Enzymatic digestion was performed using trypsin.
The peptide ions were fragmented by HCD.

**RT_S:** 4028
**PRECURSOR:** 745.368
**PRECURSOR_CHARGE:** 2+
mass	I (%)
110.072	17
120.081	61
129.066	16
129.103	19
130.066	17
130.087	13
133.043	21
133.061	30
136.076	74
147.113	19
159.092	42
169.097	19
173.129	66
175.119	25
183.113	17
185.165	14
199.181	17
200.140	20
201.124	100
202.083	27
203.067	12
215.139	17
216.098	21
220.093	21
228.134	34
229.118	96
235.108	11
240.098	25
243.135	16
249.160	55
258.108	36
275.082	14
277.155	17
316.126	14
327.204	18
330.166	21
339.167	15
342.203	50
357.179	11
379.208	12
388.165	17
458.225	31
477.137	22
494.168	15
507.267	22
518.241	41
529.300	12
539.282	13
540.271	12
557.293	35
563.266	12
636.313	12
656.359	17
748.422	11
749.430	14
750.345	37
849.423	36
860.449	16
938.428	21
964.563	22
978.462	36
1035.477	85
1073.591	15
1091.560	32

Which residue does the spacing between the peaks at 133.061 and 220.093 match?
The gap is 87.032, which matches serine (S), residue mass 87.032.

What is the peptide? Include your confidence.
SLEQVVLNLC(cam)NSN
Probability correct: 99%
Other contenders: none

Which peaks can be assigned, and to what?
133.061 y1 +N; 220.093 y2 +S; 494.168 y4 +C(cam)N; 201.124 b2 +SL; 330.166 b3 +E; 458.225 b4 +Q; 557.293 b5 +V; 656.359 b6 +V; 202.083 y2-H2O; 203.067 y2-NH3; 316.126 y3-H2O; 477.137 y4-NH3; 183.113 b2-H2O; 539.282 b5-H2O; 540.271 b5-NH3; 173.129 a2; 529.300 a5; 327.204 int(QVV); 339.167 int(EQV-H2O); 357.179 int(EQV); 388.165 int(NLC(cam)); 133.043 immonium C(cam)

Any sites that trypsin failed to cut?
No, none.